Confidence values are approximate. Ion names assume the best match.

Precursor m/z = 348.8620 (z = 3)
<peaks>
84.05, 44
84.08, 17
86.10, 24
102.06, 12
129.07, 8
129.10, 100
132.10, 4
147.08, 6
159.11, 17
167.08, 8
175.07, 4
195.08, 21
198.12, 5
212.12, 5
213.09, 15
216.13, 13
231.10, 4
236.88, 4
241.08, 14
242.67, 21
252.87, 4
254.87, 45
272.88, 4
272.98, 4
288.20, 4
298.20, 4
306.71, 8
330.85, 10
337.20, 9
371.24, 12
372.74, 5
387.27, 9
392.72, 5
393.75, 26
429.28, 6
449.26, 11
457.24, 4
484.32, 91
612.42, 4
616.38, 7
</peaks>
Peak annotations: y(1) +L (132.10), y(2) +R (288.20), y(3) +V (387.27), y(4) +P (484.32), y(4)^2+ (242.67), y(5) +K (612.42), y(5)^2+ (306.71), y(7)^2+ +SS (393.75), b(8)^2+ (457.24), y(5)-17^2+ (298.20), y(8)-18^2+ (449.26), b(2)-18 (241.08), a(1) (102.06), a(2) (231.10), immonium E-18 (84.05), immonium K-17 (84.08), immonium L/I (86.10)
Suggested sequence: EESSKPVRL
Reliability: 0.99
Runners-up: -
Modified residues: none
Monoisotopic mass: 1043.5611 Da
Error: +2.9 ppm
Matched intensity: 49%
Cleavages seen: 6 of 8
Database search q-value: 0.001
Source protein: General transcription factor IIF subunit 2 (GTF2F2, P13984)
Location: 133-141
Species: Homo sapiens
Observed mass: 1043.564 Da
Residues whose order the peaks leave open: none

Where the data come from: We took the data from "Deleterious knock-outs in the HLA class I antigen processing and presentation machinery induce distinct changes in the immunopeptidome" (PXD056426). Organism(s): Homo sapiens. The sample: strain: HAP1; material: cultured cells; extract: HLA class I immunopeptides (W6/32 immunoprecipitation). The peptides went into the measurement without being digested by a protease. Instrument: Q Exactive HF (fragmentation by HCD).